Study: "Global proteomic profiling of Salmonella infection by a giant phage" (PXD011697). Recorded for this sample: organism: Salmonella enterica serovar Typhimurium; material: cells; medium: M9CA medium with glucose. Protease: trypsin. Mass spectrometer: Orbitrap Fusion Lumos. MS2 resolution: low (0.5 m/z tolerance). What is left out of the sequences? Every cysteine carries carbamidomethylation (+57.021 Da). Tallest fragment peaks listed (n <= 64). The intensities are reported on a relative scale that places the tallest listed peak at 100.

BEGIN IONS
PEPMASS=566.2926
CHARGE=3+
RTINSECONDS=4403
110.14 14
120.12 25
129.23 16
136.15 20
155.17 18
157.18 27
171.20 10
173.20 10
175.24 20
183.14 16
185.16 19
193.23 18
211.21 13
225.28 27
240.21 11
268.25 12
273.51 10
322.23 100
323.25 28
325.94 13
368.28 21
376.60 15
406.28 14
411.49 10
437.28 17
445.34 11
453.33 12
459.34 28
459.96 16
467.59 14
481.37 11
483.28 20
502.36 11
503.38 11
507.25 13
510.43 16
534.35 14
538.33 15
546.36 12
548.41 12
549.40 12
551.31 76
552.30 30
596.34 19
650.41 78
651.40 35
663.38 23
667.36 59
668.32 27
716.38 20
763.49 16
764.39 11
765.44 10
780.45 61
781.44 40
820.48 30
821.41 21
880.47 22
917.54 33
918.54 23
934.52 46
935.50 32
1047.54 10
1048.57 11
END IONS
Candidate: ALDTHELPGIVNDFR
Certainty: 50%
Alternative assignments: ALDTHEIPGIVNDFR - 50%
The sequence fits with Ile and with Leu.
Fragment assignments, taking the likeliest candidate:
  175.24 y1
  322.23 y2
  437.28 y3
  551.31 y4
  650.41 y5
  325.94 y5++
  763.49 y6
  820.48 y7
  917.54 y8
  459.34 y8++
  185.16 b2
  538.33 b5
  667.36 b6
  780.45 b7
  934.52 b9
  1047.54 b10
  157.18 a2 or y1-H2O
  110.14 imm H
  120.12 imm F
  552.30 y4 iso1
  651.40 y5 iso1
  668.32 b6 iso1
  781.44 b7 iso1
  918.54 y8 iso1
  935.50 b9 iso1